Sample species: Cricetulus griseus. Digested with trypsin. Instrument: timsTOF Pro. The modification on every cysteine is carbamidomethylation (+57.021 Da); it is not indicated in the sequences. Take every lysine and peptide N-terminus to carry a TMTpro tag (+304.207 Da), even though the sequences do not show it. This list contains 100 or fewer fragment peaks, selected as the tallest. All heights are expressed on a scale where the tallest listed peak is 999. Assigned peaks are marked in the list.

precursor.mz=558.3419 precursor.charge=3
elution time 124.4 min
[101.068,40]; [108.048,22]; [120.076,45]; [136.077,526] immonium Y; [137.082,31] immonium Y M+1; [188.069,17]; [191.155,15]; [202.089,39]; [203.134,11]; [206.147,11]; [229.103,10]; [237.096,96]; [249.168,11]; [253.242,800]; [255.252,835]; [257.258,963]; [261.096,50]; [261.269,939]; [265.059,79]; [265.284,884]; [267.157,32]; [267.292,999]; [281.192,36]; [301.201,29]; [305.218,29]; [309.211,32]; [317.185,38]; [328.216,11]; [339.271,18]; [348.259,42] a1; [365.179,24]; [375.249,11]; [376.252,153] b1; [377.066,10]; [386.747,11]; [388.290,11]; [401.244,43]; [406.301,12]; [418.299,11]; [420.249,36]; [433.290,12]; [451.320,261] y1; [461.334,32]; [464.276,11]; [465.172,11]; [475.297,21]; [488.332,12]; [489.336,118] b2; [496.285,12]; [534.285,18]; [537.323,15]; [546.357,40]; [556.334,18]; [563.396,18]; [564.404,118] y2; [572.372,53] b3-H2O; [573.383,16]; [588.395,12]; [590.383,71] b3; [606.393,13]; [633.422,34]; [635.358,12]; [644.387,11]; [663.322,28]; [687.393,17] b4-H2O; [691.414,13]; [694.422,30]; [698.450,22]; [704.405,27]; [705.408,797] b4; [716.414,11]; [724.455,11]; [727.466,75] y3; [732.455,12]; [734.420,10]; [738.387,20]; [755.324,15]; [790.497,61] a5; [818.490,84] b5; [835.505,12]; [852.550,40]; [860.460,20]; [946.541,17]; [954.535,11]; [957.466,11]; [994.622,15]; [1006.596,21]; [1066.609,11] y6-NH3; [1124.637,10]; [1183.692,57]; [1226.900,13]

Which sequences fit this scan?
ALTDLQYIK 99%

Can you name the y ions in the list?
y1, y2 and y3.